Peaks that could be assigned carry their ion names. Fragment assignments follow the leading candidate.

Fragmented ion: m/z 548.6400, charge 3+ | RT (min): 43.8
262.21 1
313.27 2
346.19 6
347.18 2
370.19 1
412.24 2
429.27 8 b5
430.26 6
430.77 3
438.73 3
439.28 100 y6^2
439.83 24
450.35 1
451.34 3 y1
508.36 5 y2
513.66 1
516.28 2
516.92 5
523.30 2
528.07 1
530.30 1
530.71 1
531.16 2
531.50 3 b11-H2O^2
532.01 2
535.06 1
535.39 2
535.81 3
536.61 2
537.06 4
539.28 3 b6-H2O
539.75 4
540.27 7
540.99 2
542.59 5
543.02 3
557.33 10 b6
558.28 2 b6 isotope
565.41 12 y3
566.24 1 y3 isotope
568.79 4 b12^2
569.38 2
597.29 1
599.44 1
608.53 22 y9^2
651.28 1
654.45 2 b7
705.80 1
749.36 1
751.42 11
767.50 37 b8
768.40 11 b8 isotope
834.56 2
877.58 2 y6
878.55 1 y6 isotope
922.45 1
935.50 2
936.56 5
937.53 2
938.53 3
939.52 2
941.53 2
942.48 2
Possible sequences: {"SQGGVQPIPSQGGK(+304.21)": "very strong"}
Calculated monoisotopic mass: 1642.8963 Da | Error: +1.1 ppm | Cleavages seen: 7 of 13 | Protein: Constitutive coactivator of PPAR-gamma-like protein 1 (FAM120A, Q9NZB2) | Species: Homo sapiens

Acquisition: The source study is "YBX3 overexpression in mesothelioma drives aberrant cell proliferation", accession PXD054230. Sample organism: Homo sapiens. Experimental condition: material: cultured cells; extract: OOPS interface (RNA-bound proteins); mixed conditions: mesothelioma patient-derived cell lines 7T, 8T, 13T and healthy primary control cells. Proteins were digested with trypsin. Note that the data were acquired on Orbitrap Fusion Lumos with CID fragmentation. Fragment masses are of low resolution, good to about 0.5 m/z.